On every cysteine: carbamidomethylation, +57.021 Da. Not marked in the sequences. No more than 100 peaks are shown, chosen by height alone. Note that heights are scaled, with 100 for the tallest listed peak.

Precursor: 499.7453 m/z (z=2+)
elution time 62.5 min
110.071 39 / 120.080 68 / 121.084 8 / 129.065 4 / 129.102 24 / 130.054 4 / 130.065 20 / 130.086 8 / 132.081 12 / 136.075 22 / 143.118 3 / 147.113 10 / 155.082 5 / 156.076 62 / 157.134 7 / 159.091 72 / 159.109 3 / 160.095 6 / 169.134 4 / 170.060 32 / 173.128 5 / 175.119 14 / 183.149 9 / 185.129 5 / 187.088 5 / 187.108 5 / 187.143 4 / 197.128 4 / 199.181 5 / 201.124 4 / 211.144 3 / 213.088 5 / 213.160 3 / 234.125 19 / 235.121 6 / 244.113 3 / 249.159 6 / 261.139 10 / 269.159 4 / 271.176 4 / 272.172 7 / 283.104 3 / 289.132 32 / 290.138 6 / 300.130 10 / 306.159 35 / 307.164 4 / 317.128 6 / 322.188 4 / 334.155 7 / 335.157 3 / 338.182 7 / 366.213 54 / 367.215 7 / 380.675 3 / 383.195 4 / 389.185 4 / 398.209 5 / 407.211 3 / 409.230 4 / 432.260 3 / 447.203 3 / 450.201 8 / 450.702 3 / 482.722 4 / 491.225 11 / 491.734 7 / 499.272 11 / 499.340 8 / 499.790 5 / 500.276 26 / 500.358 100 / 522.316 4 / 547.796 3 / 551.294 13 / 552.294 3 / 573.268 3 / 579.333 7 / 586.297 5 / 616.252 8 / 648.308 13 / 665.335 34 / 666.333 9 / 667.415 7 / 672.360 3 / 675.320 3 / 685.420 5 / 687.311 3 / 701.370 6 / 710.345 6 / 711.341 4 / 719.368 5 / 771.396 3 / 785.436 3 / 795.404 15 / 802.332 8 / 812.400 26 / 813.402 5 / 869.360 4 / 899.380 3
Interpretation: WFNGQPIH
Posterior probability: 99%
PTMs: none | Error: -1.0 ppm | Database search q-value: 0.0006 | Cleavage: one end was not made by the enzyme | Order not fixed by the main ion series: G4-Q5
What each peak is:
156.076	y1
269.159	y2
366.213	y3
551.294	y5
665.335	y6
812.400	y7
334.155	b2
648.308	y6-NH3
616.252	b5-NH3
306.159	a2
491.225	precursor-NH3++
183.149	internal PI-CO
211.144	internal PI
300.130	internal NGQ
110.071	imm H
120.080	imm F
159.091	imm W
121.084	imm F isotope
160.095	imm W isotope
307.164	a2 isotope
335.157	b2 isotope
367.215	y3 isotope
552.294	y5 isotope
666.333	y6 isotope
813.402	y7 isotope

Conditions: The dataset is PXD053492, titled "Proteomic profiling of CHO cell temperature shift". The sample material stems from Cricetulus griseus. The sample: strain: CHO-K1 (monoclonal antibody producing); material: cells; medium: SFM-II; treatment: temperature shift to 31 °C. Proteolytic enzyme: trypsin. Acquisition: HCD on Orbitrap Eclipse.